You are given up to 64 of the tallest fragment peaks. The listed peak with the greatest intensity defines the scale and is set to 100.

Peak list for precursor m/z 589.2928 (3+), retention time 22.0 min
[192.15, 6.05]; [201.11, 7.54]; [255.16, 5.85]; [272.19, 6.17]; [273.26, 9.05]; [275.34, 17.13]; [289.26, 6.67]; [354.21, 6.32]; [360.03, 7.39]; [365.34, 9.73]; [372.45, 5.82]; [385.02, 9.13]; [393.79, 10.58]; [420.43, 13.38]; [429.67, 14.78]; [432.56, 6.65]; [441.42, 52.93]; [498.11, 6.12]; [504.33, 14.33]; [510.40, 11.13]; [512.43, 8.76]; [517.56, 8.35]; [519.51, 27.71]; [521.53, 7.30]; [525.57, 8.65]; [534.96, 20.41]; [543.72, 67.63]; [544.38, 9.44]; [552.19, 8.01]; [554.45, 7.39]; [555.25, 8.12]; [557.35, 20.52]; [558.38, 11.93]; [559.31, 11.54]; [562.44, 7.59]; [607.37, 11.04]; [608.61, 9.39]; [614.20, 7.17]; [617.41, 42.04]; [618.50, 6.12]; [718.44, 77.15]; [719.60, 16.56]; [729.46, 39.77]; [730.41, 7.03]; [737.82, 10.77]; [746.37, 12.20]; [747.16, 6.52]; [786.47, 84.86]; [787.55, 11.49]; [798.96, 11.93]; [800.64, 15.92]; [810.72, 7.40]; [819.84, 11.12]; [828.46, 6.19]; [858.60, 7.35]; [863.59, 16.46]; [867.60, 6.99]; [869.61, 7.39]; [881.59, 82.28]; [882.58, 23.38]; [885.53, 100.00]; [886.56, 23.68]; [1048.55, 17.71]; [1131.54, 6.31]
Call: [Carbamidomethyl]-LRTEGDGVYTLNDKK
Match confidence: toss-up
Not ruled out: LRTE[Carbamidomethyl]GDGVYTLNDKK, long shot
Too few site-determining ions to place the modification firmly.
Neutral mass: 1764.857 Da
Labelled peaks for the first candidate:
b8 885.53
b7 786.47
y7 881.59
y6 718.44
y7(2+) 441.42
y5 617.41
b6 729.46
y9(2+) 519.51
b8 M+1 886.56
y7 M+1 882.58
b4 557.35
b9 1048.55
y2 275.34
y6 M+1 719.60
y4 504.33
b13(2+) 746.37
b7 M+1 787.55
y9-H2O(2+) 510.40
b7(2+) 393.79
b6(2+) 365.34
y10(3+) or b7-H2O(2+) 385.02
b14(2+) 810.72
b6 M+1 730.41
b10-H2O 1131.54
y5 M+1 618.50

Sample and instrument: Species: Homo sapiens. The sample: material: cerebrospinal fluid; clinical group: pneumococcal meningitis; time: hospital admission, before antibiotics. Digested with trypsin. Instrument: LTQ Orbitrap, CID. Fragment tolerance: 0.5 m/z.